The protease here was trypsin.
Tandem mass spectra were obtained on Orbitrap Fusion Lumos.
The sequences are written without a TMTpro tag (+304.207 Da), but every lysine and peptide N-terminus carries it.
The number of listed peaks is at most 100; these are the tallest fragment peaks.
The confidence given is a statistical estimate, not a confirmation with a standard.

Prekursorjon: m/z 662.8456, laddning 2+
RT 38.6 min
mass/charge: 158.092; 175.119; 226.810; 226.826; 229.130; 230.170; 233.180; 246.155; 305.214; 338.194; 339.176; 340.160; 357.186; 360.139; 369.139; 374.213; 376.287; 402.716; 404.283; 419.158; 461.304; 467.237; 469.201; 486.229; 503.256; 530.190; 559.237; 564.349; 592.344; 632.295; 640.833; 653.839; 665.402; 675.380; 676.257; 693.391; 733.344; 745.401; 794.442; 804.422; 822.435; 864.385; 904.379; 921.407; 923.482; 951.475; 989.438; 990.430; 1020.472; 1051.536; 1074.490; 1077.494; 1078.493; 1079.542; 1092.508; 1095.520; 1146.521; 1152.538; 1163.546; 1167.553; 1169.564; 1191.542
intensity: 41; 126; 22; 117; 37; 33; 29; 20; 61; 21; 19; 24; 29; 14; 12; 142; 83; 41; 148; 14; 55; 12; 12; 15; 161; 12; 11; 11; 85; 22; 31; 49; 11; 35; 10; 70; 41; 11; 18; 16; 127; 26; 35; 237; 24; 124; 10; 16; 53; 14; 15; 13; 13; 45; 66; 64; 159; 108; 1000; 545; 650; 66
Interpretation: VGMTEEQAR (near certain, 99%)
Formula: C48[13C]7H94N14[15N]2O19S
Mass error: -0.8 ppm
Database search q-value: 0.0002
Neutral mass: 1323.677 Da
Fragment assignments: [(175.119, "y1 +R"), (246.155, "y2 +A"), (374.213, "y3 +Q"), (503.256, "y4 +E"), (632.295, "y5 +E"), (733.344, "y6 +T"), (864.385, "y7 +M"), (921.407, "y8 +G"), (404.283, "b1 +V"), (461.304, "b2 +G"), (592.344, "b3 +M"), (693.391, "b4 +T"), (822.435, "b5 +E"), (951.475, "b6 +E"), (1079.542, "b7 +Q"), (158.092, "y1-17"), (229.130, "y2-17"), (357.186, "y3-17"), (486.229, "y4-17"), (904.379, "y8-17"), (675.380, "b4-18"), (804.422, "b5-18"), (376.287, "a1"), (564.349, "a3"), (794.442, "a5"), (923.482, "a6"), (1051.536, "a7"), (653.839, "p-18^2+"), (360.139, "internal TEE"), (419.158, "internal GMTE"), (305.214, "whole tag")]